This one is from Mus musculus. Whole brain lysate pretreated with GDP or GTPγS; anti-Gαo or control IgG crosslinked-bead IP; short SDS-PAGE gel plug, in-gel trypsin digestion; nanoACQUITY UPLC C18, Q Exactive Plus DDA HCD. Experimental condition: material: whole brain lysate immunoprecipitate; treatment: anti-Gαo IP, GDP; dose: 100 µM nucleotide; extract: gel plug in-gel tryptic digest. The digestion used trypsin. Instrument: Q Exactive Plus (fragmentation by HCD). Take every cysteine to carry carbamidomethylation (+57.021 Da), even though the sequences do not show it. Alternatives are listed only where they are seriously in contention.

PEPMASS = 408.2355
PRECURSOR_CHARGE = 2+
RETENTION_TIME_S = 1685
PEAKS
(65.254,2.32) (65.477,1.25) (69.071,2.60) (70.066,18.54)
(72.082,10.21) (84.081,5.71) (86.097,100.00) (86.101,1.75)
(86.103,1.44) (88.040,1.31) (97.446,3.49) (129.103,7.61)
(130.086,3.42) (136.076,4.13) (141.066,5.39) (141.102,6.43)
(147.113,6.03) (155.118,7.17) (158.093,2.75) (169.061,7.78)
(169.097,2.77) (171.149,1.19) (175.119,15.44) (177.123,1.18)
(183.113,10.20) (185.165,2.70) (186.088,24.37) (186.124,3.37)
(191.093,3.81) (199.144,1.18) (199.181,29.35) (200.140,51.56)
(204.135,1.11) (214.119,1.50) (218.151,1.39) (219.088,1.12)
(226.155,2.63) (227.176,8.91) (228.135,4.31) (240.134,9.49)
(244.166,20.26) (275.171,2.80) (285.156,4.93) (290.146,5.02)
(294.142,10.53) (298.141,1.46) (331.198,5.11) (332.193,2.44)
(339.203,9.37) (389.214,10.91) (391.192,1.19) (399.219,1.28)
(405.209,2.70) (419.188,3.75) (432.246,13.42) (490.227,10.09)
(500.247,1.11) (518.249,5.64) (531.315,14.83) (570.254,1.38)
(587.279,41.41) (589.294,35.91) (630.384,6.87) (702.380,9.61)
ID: ILVAEN[Deamidated]R (90%)
Theoretical neutral mass: 814.4549 Da; Bond coverage: 6 of 6; Precursor neutral mass: 814.456 Da; Order not shown by the fragments: none
Explained peaks:
- imm. V, 72.082
- imm. L/I, 86.097
- y1-NH3, 158.093
- y1, 175.119
- a2, 199.181
- b2, 227.176
- y2, 290.146
- y3, 419.188
- y4, 490.227
- y5, 589.294
- y6, 702.380
Probable second peptide in the scan: ANVVTSPK, charge 2, m/z 408.23; its peaks: y1 147.113, b2 186.088, y2 244.166, b3 285.156, y3 331.198, y4 432.246, y5 531.315, y6 630.384